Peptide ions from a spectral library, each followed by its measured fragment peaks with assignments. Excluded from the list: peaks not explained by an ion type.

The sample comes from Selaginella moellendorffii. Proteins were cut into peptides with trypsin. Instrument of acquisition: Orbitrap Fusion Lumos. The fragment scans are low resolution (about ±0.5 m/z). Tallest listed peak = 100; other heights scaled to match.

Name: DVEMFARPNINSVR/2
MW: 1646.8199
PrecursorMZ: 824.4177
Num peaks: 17
653.14 44 y11 2+
767.20 100 y13 2+
799.64 31 y7
800.65 7 y7 isotope
815.21 10 p-H2O 2+
849.55 9 b7
850.62 5 b7 isotope
938.72 9 y8-NH3
939.73 3 y8-NH3 isotope
1009.78 17 y9-NH3
1010.79 3 y9-NH3 isotope
1060.73 4 b9
1156.86 11 y10-NH3 or b10-NH3
1287.94 8 b11 or y11-NH3
1374.94 4 b12
1474.01 12 b13
1475.06 4 b13 isotope
How sure: confident

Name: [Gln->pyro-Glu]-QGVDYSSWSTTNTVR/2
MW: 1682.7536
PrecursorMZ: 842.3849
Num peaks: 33
383.23 11 b4
489.42 17 y4
518.34 14 a5
546.32 47 b5
547.42 15 b5 isotope
590.54 27 y5
591.44 12 y5 isotope
615.40 10 b6-H2O
633.46 37 b6
634.40 11 b6 isotope
691.62 35 y6
692.62 11 y6 isotope
702.52 19 b7-H2O
709.17 16 y12 2+
760.57 16 y7-H2O
778.61 100 y7
779.57 40 y7 isotope
833.71 88 p-H2O 2+
888.55 65 b8-H2O
889.54 41 b8-H2O isotope
964.67 40 y8
965.69 26 y8 isotope
993.55 24 b9
994.62 12 b9 isotope
1051.75 30 y9
1052.74 20 y9 isotope
1076.60 11 b10-H2O
1077.67 15 b10-NH3
1138.78 49 y10
1139.80 24 y10 isotope
1177.68 27 b11-H2O
1178.73 23 b11-H2O isotope
1491.84 26 b14-H2O
How sure: confident

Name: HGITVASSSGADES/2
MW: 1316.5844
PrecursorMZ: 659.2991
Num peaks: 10
508.46 10 b5
565.32 14 y6
579.40 15 b6
607.10 34 b13 2+
650.17 100 p-H2O 2+
739.46 9 y8
753.35 9 b8
810.45 7 y9
840.44 7 b9
1083.77 7 b12
How sure: confident